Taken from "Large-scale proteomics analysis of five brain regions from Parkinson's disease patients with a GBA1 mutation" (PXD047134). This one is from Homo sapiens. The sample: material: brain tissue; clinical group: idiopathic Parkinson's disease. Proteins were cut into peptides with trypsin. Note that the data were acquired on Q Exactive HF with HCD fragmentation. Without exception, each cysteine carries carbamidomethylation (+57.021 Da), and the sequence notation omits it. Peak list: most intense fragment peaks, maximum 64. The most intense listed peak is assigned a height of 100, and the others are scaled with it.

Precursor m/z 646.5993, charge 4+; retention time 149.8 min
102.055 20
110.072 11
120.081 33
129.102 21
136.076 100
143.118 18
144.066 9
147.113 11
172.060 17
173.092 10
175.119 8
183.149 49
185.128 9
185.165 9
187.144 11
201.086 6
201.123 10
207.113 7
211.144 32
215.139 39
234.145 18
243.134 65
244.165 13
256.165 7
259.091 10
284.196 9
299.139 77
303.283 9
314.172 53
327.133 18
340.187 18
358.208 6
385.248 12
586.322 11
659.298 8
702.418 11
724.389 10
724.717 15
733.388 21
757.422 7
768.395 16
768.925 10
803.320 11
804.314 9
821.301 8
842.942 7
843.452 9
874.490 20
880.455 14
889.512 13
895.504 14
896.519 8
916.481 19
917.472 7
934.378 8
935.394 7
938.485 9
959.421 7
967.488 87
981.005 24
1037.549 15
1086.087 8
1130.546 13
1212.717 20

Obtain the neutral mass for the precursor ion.
2582.368 Da; that is (m/z − 1.00728) times 4.

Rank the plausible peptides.
LEAVPLEFGDYHPLKPITVTESK 99%

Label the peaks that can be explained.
{"E immonium": 102.055, "H immonium": 110.072, "F immonium": 120.081, "y_1-H2O": 129.102, "Y immonium": 136.076, "y_1": 147.113, "y_3-H2O(2+)": 173.092, "internal PL-CO": 183.149, "internal EA": 201.086, "internal TV": 201.123, "internal PL": 211.144, "a_2": 215.139, "y_2": 234.145, "b_2": 243.134, "b_3": 314.172, "internal PLE": 340.187, "y_19(3+)": 724.389, "y_19(3+)+i": 724.717, "y_15(2+)": 842.942, "y_8": 874.490, "y_16(2+)": 916.481, "y_17(2+)": 981.005, "y_18(2+)": 1037.549, "y_11": 1212.717}
Apparently also in the isolation window: YYSFFDLNPK, 2+, precursor 647.31. Ions: y_2 244.165, b_2 327.133, y_3 358.208, y_5 586.322, y_6 733.388, y_7 880.455, y_8 967.488, y_9 1130.546